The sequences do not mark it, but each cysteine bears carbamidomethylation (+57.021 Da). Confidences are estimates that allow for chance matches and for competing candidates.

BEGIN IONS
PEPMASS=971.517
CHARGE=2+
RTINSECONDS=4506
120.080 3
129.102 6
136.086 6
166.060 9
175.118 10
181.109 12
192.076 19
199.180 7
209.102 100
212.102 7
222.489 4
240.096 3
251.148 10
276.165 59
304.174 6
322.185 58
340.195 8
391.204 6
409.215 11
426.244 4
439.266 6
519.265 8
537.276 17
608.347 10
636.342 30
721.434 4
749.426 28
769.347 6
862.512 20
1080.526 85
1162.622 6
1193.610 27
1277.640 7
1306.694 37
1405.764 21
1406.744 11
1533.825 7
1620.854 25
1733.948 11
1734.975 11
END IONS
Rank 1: AHLSQVLLPTLGFSSDTR, 0.99
Mods: none | Monoisotopic mass: 1941.0320 Da | Neutral mass: 1941.019 Da | Residues the ladder does not order: A1-H2, P9-L11, G12-D16
Matched peaks: Imm-F (120.08), y1 (175.12), a2 (181.11), b2 (209.10), int HL (251.15), y2 (276.17), b3-H2O (304.17), b3 (322.19), b4-H2O (391.20), b4 (409.22), b5-H2O (519.27), b5 (537.28), a6 (608.35), b6 (636.34), a7 (721.43), b7 (749.43), y7 (769.35), b8 (862.51), y10 (1080.53), y11 (1193.61), y12 (1306.69), y13 (1405.76), y14 (1533.83), y15 (1620.85), y16 (1733.95)

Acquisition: Source organism: Mus musculus. Conditions of this sample: material: male germ cells; fraction: fraction 5. The peptides result from digestion with trypsin. Spectra were recorded on Q Exactive HF using HCD fragmentation.